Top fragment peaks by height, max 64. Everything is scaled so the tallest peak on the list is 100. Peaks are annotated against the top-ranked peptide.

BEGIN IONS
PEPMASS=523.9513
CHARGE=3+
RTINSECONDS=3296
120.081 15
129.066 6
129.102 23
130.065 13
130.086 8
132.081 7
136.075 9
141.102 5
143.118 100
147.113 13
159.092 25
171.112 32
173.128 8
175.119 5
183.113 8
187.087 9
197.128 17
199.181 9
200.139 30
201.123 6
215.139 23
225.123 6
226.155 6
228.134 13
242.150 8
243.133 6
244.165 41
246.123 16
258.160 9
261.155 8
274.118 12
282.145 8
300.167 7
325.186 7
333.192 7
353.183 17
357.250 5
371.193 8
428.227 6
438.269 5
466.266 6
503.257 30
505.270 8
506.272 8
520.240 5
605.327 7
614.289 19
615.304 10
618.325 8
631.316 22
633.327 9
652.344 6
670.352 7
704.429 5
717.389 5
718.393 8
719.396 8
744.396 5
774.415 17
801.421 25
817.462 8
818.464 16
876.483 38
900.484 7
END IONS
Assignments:
* 147.113 = y1
* 261.155 = y2
* 503.257 = y5
* 631.316 = y6
* 744.396 = y7
* 801.421 = y8
* 900.484 = y9
* 243.133 = b2
* 371.193 = b4
* 670.352 = b6
* 129.102 = y1-H2O
* 130.086 = y1-NH3
* 428.227 = y4-H2O
* 614.289 = y6-NH3
* 225.123 = b2-H2O
* 282.145 = b3-H2O
* 353.183 = b4-H2O
* 466.266 = b5-H2O
* 652.344 = b6-H2O
* 215.139 = a2
* 242.150 = int(IGA)
* 159.092 = imm. W
Match: EIGAIWVGIQGNANK
Probability correct: 99%
Modifications: none
Chemical formula: C70H112N20O21
Explained intensity: 34%
Protein: Pathogenesis-related protein 5-like (PSYICH_LOCUS6221, A0A9P0CP84)
Residues: 30-44
Residues the ladder does not order: E1-I2, G3-A4, I5-W6, G11-A13

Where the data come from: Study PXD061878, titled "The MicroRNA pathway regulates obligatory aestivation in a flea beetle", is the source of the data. Sample source (organism): Psylliodes chrysocephalus. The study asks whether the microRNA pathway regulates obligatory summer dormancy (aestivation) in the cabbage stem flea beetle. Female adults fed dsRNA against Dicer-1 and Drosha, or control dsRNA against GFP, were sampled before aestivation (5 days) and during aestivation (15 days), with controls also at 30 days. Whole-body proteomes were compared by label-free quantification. Digestion was done with trypsin. Acquisition details: instrument Q Exactive, fragmentation HCD.